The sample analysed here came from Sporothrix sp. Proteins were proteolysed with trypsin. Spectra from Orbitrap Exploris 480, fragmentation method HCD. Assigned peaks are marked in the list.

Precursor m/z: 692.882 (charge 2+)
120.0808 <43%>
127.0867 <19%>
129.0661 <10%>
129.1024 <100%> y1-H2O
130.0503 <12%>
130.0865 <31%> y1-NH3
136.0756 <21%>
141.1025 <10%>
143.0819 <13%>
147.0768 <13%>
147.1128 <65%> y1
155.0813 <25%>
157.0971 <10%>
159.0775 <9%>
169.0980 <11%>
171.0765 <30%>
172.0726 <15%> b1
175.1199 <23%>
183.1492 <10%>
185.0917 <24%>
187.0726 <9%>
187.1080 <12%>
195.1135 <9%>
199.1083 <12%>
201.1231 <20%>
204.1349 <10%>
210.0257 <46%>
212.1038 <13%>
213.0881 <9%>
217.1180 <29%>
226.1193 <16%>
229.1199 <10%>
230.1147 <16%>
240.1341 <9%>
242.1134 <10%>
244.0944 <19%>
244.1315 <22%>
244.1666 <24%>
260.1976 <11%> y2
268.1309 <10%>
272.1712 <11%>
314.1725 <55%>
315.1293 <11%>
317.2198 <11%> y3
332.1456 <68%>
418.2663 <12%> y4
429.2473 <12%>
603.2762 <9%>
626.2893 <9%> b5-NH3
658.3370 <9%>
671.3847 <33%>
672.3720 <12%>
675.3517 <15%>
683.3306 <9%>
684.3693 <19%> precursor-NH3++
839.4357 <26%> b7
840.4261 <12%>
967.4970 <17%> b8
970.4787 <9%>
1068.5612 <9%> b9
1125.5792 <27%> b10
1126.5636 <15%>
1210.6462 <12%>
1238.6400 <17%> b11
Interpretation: [Carbamyl]-QSVREPVQTGLK (80%); alternatively anything else (20%)